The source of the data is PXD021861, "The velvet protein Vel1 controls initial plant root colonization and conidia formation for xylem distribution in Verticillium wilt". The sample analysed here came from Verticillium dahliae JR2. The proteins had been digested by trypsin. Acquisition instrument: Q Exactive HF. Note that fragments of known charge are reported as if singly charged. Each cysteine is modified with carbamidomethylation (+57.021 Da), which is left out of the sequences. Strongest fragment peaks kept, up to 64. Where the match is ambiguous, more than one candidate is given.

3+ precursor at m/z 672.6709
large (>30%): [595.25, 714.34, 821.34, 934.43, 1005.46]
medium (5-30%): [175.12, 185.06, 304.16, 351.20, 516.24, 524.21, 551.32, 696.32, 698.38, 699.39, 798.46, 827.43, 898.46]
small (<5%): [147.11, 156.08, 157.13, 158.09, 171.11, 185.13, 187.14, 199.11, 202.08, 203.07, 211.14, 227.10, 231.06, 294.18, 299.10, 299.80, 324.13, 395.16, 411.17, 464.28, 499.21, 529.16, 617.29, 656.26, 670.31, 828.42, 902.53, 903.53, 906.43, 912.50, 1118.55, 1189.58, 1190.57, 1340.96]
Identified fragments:
175.12 y1
304.16 y2
516.24 y4
617.29 y5
714.34 y6
827.43 y7
898.46 y8
324.13 b3
395.16 b4
524.21 b5
595.25 b6
821.34 b8
411.17 b8²⁺
934.43 b9
1005.46 b10
1118.55 b11
1189.58 b12
158.09 y1-NH3
499.21 y4-NH3
906.43 a9
157.13 internal-LA-CO
171.11 internal-PT-CO
185.13 internal-LA
199.11 internal-PT
211.14 internal-IP
227.10 internal-PE
Possible identities:
1) (ac)-GSHAEAPELALAIPTPDER - confident, 99%
Molecular formula: C87H138N24O31
Bonds covered: 14 of 18
Precursor neutral mass: 2014.991 Da
Order not shown by the fragments: G1-H3, P7-E8, P16-D17